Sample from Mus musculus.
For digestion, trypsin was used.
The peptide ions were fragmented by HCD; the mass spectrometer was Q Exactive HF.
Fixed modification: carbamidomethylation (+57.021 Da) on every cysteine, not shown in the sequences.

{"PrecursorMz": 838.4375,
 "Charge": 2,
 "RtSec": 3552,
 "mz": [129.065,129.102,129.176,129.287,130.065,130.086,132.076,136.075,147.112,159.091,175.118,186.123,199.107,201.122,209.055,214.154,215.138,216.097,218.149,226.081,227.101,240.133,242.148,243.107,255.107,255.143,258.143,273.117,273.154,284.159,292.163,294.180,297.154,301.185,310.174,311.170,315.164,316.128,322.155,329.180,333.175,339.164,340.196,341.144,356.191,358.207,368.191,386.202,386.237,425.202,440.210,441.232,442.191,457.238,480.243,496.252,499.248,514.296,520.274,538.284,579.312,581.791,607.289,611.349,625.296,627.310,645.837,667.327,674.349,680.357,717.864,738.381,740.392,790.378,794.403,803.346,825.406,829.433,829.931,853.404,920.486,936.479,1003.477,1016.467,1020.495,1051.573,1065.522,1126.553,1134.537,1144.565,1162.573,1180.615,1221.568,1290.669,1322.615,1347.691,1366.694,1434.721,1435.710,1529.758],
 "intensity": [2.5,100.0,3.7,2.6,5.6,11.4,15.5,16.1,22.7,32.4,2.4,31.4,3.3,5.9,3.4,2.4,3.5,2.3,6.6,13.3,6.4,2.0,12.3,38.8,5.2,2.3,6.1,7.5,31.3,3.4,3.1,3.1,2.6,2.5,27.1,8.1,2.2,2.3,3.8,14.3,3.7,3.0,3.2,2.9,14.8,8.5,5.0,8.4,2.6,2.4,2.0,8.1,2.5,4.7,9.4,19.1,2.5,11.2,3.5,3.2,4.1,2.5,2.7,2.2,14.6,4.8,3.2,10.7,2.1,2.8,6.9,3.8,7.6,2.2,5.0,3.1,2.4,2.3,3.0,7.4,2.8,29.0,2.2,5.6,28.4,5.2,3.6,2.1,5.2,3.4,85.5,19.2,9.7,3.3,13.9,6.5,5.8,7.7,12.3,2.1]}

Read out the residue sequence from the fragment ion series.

Charge 2+ and m/z 838.4375 put the neutral mass of the precursor at 1674.860 Da.

y series, C-terminal residue first, counted from water plus a proton (19.018):
y1 147.112: +128.094 = K
y2 310.174: +163.062 = Y
y3 496.252: +186.078 = W
y4 625.296: +129.044 = E
y5 738.381: +113.085 = L/I
y7 936.479: +198.098 = a gap that fits P + T (order open)
y8 1065.522: +129.043 = E
y9 1162.573: +97.051 = P
y10 1290.669: +128.096 = K
y11 1347.691: +57.022 = G
y12 1434.721: +87.030 = S
Beyond the last y ion, up to the whole peptide (MH+): 241.15 = a gap that fits L/I + Q (order open)

b-ion series, N-terminus onward, starting at 1.007 (a proton):
b? 129.065: +128.058 = a gap that fits Q, or A + G (order open)
b? 242.148: +113.083 = L/I
b? 329.180: +87.032 = S
b? 386.202: +57.022 = G
b? 514.296: +128.094 = K
b? 611.349: +97.053 = P
b? 740.392: +129.043 = E
b? 1051.573: +311.181 = an unresolved gap
b? 1180.615: +129.042 = E
b? 1366.694: +186.079 = W
b? 1529.758: +163.064 = Y
Gap between the last b ion and the whole peptide (MH+, less water): 128.10 = K

Partial sequence: <128.058>LSGKPE<198.098>LEWYK. Read L as L or I.

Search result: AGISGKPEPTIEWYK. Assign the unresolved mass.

128.058: AG, 128.059 by calculation
198.098: PT, 198.100 by calculation
The whole peptide comes to 1674.862 Da, against 1674.860 measured.

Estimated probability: 0.99
Ion assignments: y1 (147.112) | y2 (310.174) | y3 (496.252) | y4 (625.296) | y5 (738.381) | y7 (936.479) | y8 (1065.522) | y9 (1162.573) | y9^2+ (581.791) | y10 (1290.669) | y10^2+ (645.837) | y11 (1347.691) | y11^2+ (674.349) | y12 (1434.721) | y12^2+ (717.864) | b2 (129.065) | b3 (242.148) | b4 (329.180) | b5 (386.202) | b6 (514.296) | b7 (611.349) | b8 (740.392) | b11 (1051.573) | b12 (1180.615) | b13 (1366.694) | b14 (1529.758) | y1-18 (129.102) | y1-17 (130.086) | y2-18 (292.163) | y4-18 (607.289) | y9-18 (1144.565) | y14-17^2+ (794.403) | b4-18 (311.170) | b5-18 (368.191) | b10-18 (920.486) | a3 (214.154) | a4 (301.185) | a5 (358.207) | p-18^2+ (829.433) | int. GK (186.123) | int. PT (199.107) | int. IS (201.122) | int. TI (215.138) | int. PE (227.101) | int. GIS-18 (240.133) | int. SGK-18 (255.143) | int. GIS (258.143) | int. SGK (273.154) | int. GISG (315.164) | int. EW (316.128) | int. ISGK (386.237) | int. PEPT (425.202) | int. EPTI (441.232) | int. PEPTI (538.284) | int. PTIEW (627.310) | int. PEPTIE (667.327) | int. PTIEWY (790.378) | immonium Y (136.075) | immonium W (159.091) | p-18^2+ isotope (829.931)